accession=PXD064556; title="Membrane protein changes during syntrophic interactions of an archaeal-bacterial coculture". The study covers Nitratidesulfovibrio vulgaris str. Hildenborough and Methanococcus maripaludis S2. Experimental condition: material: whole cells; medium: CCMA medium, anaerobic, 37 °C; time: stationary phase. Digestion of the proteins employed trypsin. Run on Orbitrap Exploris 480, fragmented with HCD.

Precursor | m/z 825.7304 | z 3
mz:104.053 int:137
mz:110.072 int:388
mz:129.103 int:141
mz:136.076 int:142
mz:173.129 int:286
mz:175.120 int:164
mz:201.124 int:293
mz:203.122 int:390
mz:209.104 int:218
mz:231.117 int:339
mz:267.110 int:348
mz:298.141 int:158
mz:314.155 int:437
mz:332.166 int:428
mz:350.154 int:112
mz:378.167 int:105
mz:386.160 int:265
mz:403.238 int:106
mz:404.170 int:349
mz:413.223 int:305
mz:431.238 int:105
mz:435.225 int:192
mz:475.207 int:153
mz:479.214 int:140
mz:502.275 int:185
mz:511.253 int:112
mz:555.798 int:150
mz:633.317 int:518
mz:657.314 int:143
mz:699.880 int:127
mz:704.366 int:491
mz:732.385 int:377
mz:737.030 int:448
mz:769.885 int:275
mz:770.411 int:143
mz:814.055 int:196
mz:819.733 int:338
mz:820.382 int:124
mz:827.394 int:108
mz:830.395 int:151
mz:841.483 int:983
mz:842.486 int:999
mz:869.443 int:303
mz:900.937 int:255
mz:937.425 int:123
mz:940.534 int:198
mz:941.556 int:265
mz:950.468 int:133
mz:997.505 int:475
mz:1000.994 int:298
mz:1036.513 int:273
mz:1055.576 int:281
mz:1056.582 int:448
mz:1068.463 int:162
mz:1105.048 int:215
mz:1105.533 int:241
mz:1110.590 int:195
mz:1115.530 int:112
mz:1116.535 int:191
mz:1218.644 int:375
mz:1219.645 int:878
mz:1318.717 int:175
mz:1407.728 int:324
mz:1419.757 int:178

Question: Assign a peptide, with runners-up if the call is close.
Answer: EHHATVFDMPAELGAHVMGAAQR
Reliability: confident

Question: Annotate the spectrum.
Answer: 104.053 = imm M, 110.072 = imm H, 173.129 = internal TV-CO, 175.120 = y(1), 201.124 = internal TV, 209.104 = internal HA, 267.110 = b(2), 298.141 = internal PAE, 386.160 = b(3)-H2O, 404.170 = b(3), 435.225 = y(8)²⁺, 475.207 = b(4), 502.275 = y(5), 555.798 = y(11)²⁺, 633.317 = y(6), 657.314 = b(6)-H2O, 704.366 = y(14)²⁺, 732.385 = y(7), 737.030 = y(21)³⁺, 769.885 = y(15)²⁺, 819.733 = precursor-H2O³⁺, 827.394 = y(16)²⁺, 869.443 = y(8), 900.937 = y(17)²⁺, 937.425 = b(8), 950.468 = y(18)²⁺, 997.505 = y(10), 1000.994 = y(19)²⁺, 1036.513 = y(20)²⁺, 1068.463 = b(9), 1105.048 = y(21)²⁺, 1110.590 = y(11), 1407.728 = y(14)
Likely also present: MVTVYDVPANDLIAK/2 at m/z 824.94, with 231.117 = b(2), 332.166 = b(3), 841.483 = y(8), 1055.576 = y(10), 1218.644 = y(11)